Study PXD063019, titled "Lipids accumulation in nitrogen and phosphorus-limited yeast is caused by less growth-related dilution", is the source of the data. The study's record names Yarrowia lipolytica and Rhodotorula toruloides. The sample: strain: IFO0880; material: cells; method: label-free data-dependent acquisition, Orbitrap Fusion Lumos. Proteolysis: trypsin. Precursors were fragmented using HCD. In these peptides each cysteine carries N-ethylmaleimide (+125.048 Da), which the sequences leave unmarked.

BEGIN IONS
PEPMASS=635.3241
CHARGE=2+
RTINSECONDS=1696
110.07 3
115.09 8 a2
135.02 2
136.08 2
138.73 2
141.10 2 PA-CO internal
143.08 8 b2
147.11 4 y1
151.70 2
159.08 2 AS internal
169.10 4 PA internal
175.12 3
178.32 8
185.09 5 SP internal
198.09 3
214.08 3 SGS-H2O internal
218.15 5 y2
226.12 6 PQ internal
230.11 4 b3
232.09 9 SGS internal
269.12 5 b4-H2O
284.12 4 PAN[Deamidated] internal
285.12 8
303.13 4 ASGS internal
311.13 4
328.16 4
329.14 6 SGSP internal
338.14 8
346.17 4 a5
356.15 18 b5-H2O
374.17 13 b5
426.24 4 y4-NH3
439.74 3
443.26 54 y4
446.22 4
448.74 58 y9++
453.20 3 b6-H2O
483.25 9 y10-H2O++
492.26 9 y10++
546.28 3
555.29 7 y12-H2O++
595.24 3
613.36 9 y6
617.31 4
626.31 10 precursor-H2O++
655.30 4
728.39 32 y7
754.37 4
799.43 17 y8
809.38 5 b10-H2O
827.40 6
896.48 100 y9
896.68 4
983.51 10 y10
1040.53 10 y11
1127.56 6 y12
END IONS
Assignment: AASGSPAN[Deamidated]GIPQAK, firm
Chemical formula: C53H88N16O20; Calculated monoisotopic mass: 1268.6361 Da; Mass error: -1.9 ppm; Explained intensity: 84%; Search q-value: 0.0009; Protein match: BY PROTMAP: gi|647403466|emb|CDR49580.1| RHTO0S28e00892g1_1 [Rhodosporidium toruloides] (FGENESH: predicted gene_5.225, A0A0K3CAR3); Measured neutral mass: 1268.634 Da; Order taken from the database: G9-I10, P11-Q12